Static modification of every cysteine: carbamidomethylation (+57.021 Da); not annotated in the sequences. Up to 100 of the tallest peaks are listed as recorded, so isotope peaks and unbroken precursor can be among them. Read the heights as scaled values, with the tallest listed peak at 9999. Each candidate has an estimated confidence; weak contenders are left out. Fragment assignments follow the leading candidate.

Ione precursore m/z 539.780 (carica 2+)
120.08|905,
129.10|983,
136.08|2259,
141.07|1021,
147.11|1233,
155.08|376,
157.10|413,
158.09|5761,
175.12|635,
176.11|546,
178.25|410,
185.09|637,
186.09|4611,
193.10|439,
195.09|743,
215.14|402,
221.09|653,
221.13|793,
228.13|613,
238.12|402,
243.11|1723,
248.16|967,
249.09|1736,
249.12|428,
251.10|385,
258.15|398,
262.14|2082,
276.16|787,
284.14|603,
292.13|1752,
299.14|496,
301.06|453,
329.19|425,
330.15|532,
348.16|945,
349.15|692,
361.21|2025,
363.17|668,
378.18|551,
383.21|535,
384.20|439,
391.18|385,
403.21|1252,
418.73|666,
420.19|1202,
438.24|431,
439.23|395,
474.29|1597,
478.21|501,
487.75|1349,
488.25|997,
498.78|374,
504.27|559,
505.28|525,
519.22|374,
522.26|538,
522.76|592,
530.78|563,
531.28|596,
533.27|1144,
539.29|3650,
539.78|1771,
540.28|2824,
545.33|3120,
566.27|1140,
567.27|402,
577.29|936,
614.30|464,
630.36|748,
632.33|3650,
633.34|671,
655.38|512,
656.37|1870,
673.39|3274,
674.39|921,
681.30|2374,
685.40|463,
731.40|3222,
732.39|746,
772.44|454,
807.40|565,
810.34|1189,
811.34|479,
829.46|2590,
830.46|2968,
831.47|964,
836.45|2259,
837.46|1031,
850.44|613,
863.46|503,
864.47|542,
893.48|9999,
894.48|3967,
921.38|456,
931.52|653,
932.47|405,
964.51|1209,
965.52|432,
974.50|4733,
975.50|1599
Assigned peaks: 147.11 (y1+ +K); 262.14 (y2+ +D); 361.21 (y3+ +V); 474.29 (y4+ +L); 545.33 (y5+ +A); 673.39 (y6+ +Q); 836.45 (y7+ +Y); 418.73 (y7++); 893.48 (y8+ +G); 964.51 (y9+ +A); 186.09 (b2+ +NA); 243.11 (b3+ +G); 129.10 (y1-H2O+); 655.38 (y6-H2O+); 656.37 (y6-NH3+); 438.24 (y8-H2O++); 158.09 (a2+); 530.78 (precursor-H2O++); 539.78 (precursor++); 193.10 (int GY-CO); 221.09 (int GY); 292.13 (int YQ); 349.15 (int GYQ); 363.17 (int YQA); 420.19 (int AGYQ); 136.08 (imm(Y)); 531.28 (precursor-H2O++ 13C); 674.39 (y6+ 13C); 837.46 (y7+ 13C); 894.48 (y8+ 13C); 965.52 (y9+ 13C)
Top candidate: NAGYQALVDK [99%]
PTMs: none; Elemental formula: C47H75N13O16; Bond coverage: 9 of 9; From protein: UBC core domain-containing protein (ubc-20, Q9TZ69); Residues: 159-168; Organism: Caenorhabditis elegans; Neutral mass: 1077.545 Da; Stretches of unproven order: none
Probable second peptide in the scan: GHPWVTEEDYNNR, charge 3, m/z 539.57; its peaks: 175.12 (y1+); 195.09 (b2+); 403.21 (y3+); 566.27 (y4+); 577.29 (b5+); 681.30 (y5+); 810.34 (y6+)

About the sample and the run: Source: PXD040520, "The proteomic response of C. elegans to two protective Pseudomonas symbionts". The sample was taken from Caenorhabditis elegans. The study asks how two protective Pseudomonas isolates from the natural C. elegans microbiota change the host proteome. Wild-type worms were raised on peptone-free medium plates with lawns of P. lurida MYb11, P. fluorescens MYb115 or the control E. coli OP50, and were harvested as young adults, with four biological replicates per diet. Peptides were produced with trypsin as the protease. Run on Orbitrap Fusion Lumos, fragmented with HCD.